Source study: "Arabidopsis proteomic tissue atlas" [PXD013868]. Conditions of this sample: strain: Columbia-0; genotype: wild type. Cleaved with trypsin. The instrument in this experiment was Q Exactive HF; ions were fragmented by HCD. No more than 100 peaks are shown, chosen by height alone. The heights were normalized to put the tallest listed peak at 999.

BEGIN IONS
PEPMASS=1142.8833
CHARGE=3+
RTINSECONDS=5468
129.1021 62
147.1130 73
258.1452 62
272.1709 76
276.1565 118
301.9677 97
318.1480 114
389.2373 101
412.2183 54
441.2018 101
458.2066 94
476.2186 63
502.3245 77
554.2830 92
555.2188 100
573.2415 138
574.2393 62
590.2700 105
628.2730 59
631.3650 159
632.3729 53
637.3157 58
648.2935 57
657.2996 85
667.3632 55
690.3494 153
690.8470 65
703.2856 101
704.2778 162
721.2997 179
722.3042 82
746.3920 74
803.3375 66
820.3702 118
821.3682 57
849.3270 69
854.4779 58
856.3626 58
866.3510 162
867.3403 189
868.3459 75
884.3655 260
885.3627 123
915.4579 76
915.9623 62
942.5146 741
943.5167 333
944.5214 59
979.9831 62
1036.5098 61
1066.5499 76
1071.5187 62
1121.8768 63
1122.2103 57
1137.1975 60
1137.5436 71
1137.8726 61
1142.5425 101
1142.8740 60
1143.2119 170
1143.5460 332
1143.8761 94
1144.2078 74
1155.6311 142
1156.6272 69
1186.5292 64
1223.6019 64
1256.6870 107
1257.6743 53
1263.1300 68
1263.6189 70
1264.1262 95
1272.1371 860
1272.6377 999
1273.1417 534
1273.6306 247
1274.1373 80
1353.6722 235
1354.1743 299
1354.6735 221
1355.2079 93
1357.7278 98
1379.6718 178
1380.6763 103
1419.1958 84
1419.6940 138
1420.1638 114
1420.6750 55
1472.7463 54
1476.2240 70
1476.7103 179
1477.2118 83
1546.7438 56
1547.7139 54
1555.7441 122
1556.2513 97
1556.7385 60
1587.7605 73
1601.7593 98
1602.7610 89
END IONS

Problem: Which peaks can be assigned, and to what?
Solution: 147.1130 [y1 +K], 276.1565 [y2 +E], 389.2373 [y3 +I], 502.3245 [y4 +L], 631.3650 [y5 +E], 746.3920 [y6 +D], 942.5146 [y8 +PV], 1155.6311 [y11 +GGV], 1256.6870 [y12 +T], 1357.7278 [y13 +T], 1472.7463 [y14 +D], 1587.7605 [y15 +D], 915.4579 [y17²⁺ +NK], 979.9831 [y18²⁺ +E], 1036.5098 [y19²⁺ +L], 1223.6019 [y23²⁺], 1272.1371 [y24²⁺ +P], 1353.6722 [y25²⁺ +Y], 1419.1958 [y26²⁺ +M], 1476.2240 [y27²⁺ +N], 318.1480 [b3 +LGM[+15.9949]], 476.2186 [b5 +GT], 590.2700 [b6 +N], 721.2997 [b7 +M], 884.3655 [b8 +Y], 129.1021 [y1-H2O], 258.1452 [y2-H2O], 1263.1300 [y24-H2O²⁺], 1546.7438 [y29-NH3²⁺], 412.2183 [b5-CH4SO], 458.2066 [b5-H2O], 573.2415 [b6-NH3], 657.2996 [b7-CH4SO], 703.2856 [b7-H2O], 704.2778 [b7-NH3], 820.3702 [b8-CH4SO], 866.3510 [b8-H2O], 867.3403 [b8-NH3], 1142.8740 [precursor³⁺], 554.2830 [PVDEL internal], 667.3632 [PVDELI internal], 574.2393 [b6-NH3+i], 632.3729 [y5+i], 722.3042 [b7+i], 821.3682 [b8-CH4SO+i], 868.3459 [b8-NH3+i], 885.3627 [b8+i], 915.9623 [y17²⁺+i], 943.5167 [y8+i], 944.5214 [y8+2i], 1143.2119 [precursor³⁺+i], 1143.5460 [precursor³⁺+2i], 1143.8761 [precursor³⁺+3i], 1156.6272 [y11+i], 1272.6377 [y24²⁺+i], 1273.1417 [y24²⁺+2i], 1354.1743 [y25²⁺+i], 1354.6735 [y25²⁺+2i], 1419.6940 [y26²⁺+i]

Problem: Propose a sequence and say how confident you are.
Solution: LGM[+15.9949]GTNMYPSSSLLENKDDTTGGVPVDELIEK
Est. probability: 99%

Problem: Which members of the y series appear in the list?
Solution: y1, y2, y3, y4, y5, y6, y8, y11, y12, y13, y14, y15, y17, y18, y19, y23, y24, y25, y26 and y27.

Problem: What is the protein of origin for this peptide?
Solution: ATPase 6, plasma membrane-type (AHA6, Q9SH76), residues 528 to 559; number of other genes with the same peptide: 4.

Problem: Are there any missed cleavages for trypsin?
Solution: n = 1; after K17.